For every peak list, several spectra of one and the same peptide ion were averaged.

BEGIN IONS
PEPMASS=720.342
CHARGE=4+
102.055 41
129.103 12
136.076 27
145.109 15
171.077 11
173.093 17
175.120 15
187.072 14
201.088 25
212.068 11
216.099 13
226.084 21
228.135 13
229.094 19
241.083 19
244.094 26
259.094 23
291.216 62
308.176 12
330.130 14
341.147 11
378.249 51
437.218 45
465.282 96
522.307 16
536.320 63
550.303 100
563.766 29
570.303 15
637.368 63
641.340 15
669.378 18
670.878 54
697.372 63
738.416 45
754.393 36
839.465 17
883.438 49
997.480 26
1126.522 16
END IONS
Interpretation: (+144.10)-YELFGENEEAEELNNNTTTASSK(+144.10) - almost certain, 99%
Chemical formula: C116[13C]6H188N30[15N]2O48 | Calculated mass: 2877.3396 Da | Cleavages seen: 15 of 22
Annotation: immonium E 102.055, immonium Y 136.076, intact tag 145.109, TA internal 173.093, GE internal 187.072, EA internal 201.088, NT internal 216.099, EN-H2O internal 226.084, LN internal 228.135, NN internal 229.094, EE-H2O internal 241.083, EN internal 244.094, EE internal 259.094, y1+ 291.216, b1+ 308.176, EEA internal 330.130, y2+ 378.249, b2+ 437.218, y3+ 465.282, a3+ 522.307, y4+ 536.320, b3+ 550.303, y5+ 637.368, a4+ 669.378, b4+ 697.372, y6+ 738.416, b5+ 754.393, y7+ 839.465, b6+ 883.438, b7+ 997.480, b8+ 1126.522

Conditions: The specimen is from Plasmodium falciparum. Fragmentation type: HCD.